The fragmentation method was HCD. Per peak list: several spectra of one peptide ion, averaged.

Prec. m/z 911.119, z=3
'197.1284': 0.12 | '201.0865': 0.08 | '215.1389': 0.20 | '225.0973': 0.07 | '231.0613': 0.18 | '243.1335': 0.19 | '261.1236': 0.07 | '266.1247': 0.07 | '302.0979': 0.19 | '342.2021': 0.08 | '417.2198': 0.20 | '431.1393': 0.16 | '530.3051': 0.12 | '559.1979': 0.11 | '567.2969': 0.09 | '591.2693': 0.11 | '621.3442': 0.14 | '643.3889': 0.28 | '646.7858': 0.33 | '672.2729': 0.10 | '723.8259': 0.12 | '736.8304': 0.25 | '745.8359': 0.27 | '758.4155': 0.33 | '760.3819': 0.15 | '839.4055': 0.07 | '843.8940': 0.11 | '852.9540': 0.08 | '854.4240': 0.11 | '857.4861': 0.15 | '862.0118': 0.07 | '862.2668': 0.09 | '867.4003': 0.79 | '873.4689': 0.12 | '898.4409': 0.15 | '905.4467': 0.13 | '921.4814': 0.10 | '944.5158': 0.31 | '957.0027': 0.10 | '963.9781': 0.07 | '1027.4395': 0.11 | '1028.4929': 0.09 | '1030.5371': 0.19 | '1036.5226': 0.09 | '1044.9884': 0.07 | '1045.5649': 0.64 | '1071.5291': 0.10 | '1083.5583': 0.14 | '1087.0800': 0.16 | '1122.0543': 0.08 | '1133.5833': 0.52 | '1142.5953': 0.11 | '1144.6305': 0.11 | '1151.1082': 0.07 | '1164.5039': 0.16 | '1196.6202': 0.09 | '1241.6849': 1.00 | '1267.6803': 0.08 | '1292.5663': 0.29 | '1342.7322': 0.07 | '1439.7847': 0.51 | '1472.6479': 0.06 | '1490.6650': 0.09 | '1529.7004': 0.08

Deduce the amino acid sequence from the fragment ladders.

The precursor's neutral mass is 2730.335 Da, given m/z 911.119 and charge 3+.

Beginning at water plus a proton (19.018), read the y ions from the C-terminus:
y? 417.2198: +398.2020 = a gap, left open
y? 530.3051: +113.0853 = L/I
y? 643.3889: +113.0838 = L/I
y? 758.4155: +115.0266 = D
y? 857.4861: +99.0706 = V
y? 944.5158: +87.0297 = S
y? 1045.5649: +101.0491 = T
y? 1144.6305: +99.0656 = V
y? 1241.6849: +97.0544 = P
y? 1342.7322: +101.0473 = T
y? 1439.7847: +97.0525 = P
What is left from the last y ion to MH+: 1291.56 = a gap, left open

b fragments, read from the N-terminus, starting with one proton (1.007):
b2 231.0613: +230.0540 = perhaps D + D
b3 302.0979: +71.0366 = A
b4 431.1393: +129.0414 = E
b5 559.1979: +128.0586 = Q
b? 1027.4395: +468.2416 = a gap, left open
b? 1164.5039: +137.0644 = H
b? 1292.5663: +128.0624 = Q
b? 1490.6650: +198.0987 = a gap that could be P + T

These steps get as far as {230.0540}AEQ{468.2416}HQPTPVTSVDLL{398.2020}, leaving the gaps open. L = Leu or Ile.

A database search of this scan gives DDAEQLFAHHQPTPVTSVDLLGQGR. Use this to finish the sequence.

DD accounts for the 230.0540 gap (calc. 230.054).
LFAH accounts for the 468.2416 gap (calc. 468.249).
GQGR accounts for the 398.2020 gap (calc. 398.203).
The peptide's calculated mass is 2730.336 Da.

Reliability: 99%
Fragment matches: 1241.6849 (y12), 1045.5649 (y10), 1439.7847 (y14), 646.7858 (b11++), 758.4155 (y7), 944.5158 (y9), 1292.5663 (b11), 643.3889 (y6), 745.8359 (b13++), 736.8304 (b13-H2O++), 417.2198 (y4), 1030.5371 (y19++), 302.0979 (b3), 231.0613 (b2), 1164.5039 (b10), 1087.0800 (y20++), 431.1393 (b4), 857.4861 (y8), 621.3442 (y12++), 905.4467 (prec-NH3+++), 530.3051 (y5), 197.1284 (internal PV), 1144.6305 (y11), 843.8940 (b15++), 559.1979 (b5), 1142.5953 (y21-NH3++), 1027.4395 (b9), 921.4814 (y17++), 957.0027 (y18++), 1490.6650 (b13), 342.2021 (internal DLL), 201.0865 (internal AE), 852.9540 (y16++), 266.1247 (internal HQ), 1151.1082 (y21++), 1044.9884 (b19++), 1342.7322 (y13), 1472.6479 (b13-H2O)